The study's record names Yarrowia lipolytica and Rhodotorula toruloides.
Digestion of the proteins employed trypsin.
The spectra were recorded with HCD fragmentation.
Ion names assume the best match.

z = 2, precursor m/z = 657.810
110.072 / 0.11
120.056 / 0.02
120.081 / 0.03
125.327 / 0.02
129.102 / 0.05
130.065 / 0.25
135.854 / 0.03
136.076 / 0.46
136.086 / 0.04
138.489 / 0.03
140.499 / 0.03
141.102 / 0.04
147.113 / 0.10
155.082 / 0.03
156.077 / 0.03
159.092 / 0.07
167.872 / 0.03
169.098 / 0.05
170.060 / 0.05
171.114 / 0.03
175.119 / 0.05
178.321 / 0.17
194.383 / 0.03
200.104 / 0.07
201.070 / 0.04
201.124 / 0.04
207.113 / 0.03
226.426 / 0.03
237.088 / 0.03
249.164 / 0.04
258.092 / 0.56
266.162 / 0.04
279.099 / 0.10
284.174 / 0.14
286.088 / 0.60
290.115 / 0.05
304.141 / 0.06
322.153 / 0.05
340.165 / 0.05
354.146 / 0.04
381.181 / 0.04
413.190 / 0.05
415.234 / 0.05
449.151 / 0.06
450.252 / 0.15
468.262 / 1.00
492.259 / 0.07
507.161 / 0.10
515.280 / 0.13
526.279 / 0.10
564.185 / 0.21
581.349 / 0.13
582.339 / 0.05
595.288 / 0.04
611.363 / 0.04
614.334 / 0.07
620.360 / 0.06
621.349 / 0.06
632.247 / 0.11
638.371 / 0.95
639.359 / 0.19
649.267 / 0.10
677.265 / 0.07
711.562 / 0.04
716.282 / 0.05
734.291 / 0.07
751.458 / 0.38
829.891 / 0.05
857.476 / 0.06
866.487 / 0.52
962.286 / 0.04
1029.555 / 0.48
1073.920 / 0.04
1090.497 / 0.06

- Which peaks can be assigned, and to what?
  y1 +K at 147.113; y2 +H at 284.174; y4 +PS at 468.262; y5 +L at 581.349; y6 +G at 638.371; y7 +I at 751.458; y8 +D at 866.487; y9 +Y at 1029.555; y9^2 at 515.280; b2 +GC[+125.0477] at 286.088; b3 +Y at 449.151; b4 +D at 564.185; b5 +I at 677.265; b6 +G at 734.291; y4-18 at 450.252; y6-18 at 620.360; y6-17 at 621.349; b6-18 at 716.282; a2 at 258.092; internal IG at 171.114; internal YD at 279.099; internal PSH at 322.153; internal C[+125.0477]YD at 507.161; immonium H at 110.072; immonium Y at 136.076

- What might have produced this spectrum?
  GC[+125.0477]YDIGLPSHK (99%)

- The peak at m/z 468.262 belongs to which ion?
  Assignment for m/z 468.262: y4, i.e. the last 4 residues (PSHK), charge 1+.

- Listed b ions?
  b2, b3, b4, b5 and b6.